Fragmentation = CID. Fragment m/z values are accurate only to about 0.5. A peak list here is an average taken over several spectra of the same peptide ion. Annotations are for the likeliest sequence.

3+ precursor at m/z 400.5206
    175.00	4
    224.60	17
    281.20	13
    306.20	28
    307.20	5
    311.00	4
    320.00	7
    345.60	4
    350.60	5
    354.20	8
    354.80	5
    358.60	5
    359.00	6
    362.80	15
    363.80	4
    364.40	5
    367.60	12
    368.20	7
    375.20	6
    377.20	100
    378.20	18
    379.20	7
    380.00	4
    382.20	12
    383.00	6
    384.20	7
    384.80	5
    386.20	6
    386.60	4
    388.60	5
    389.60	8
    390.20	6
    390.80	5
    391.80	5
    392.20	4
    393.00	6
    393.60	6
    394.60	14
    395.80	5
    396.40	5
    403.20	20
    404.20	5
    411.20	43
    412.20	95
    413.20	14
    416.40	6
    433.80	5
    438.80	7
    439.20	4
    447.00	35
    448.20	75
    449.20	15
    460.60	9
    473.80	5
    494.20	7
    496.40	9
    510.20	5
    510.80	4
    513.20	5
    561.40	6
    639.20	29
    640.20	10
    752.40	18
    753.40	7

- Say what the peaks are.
  - 377.20: y3
- 412.20: b7²⁺
- 448.20: y4
- 639.20: b5
- 306.20: y2
- 403.20: b7-H2O²⁺
- 378.20: y3 isotope
- 752.40: b6
- 224.60: y4²⁺
- 362.80: y9³⁺
- 449.20: y4 isotope
- 394.60: p-H2O³⁺
- 281.20: y5²⁺
- 367.60: b6-H2O²⁺
- 640.20: b5 isotope
- 753.40: b6 isotope
- 561.40: y5
- 510.20: b4
- 513.20: b9²⁺

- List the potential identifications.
  - NHEEELAAMR 99%

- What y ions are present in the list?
  y2, y3, y4, y5 and y9.

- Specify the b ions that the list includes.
  b4, b5, b6, b7 and b9.